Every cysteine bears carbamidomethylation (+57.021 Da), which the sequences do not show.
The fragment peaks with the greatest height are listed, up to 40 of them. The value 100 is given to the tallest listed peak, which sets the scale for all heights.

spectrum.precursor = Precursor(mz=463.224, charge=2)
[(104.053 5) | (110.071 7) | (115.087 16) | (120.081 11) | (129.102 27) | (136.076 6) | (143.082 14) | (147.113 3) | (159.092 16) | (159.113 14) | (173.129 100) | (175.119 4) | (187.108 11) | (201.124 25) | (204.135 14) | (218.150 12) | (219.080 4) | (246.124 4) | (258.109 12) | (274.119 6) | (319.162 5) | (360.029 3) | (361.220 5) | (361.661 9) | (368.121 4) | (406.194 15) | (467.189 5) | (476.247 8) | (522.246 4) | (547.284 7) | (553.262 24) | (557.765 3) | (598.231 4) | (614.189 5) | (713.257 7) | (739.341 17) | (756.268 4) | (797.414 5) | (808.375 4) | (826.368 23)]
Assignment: VSWFSDGK
Probability correct: 0.99
Close rivals: n/a
Modified residues: none
Chemical formula: C43H60N10O13
Intensity explained: 40%
Backbone bonds with an ion: 7 of 7
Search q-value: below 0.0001
Precursor neutral mass: 924.433 Da
Annotation:
* 147.113 = y1
* 204.135 = y2
* 319.162 = y3
* 406.194 = y4
* 553.262 = y5
* 739.341 = y6
* 826.368 = y7
* 187.108 = b2
* 129.102 = y1-18
* 361.661 = y6-17^2+
* 159.113 = a2
* 120.081 = imm(F)
* 159.092 = imm(W)

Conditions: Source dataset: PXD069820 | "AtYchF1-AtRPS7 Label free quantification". Sampled organism(s): Arabidopsis thaliana. Sample conditions: material: whole seedlings; time: 11 days old. The peptides result from digestion with trypsin. Measured on Orbitrap Fusion Lumos (HCD).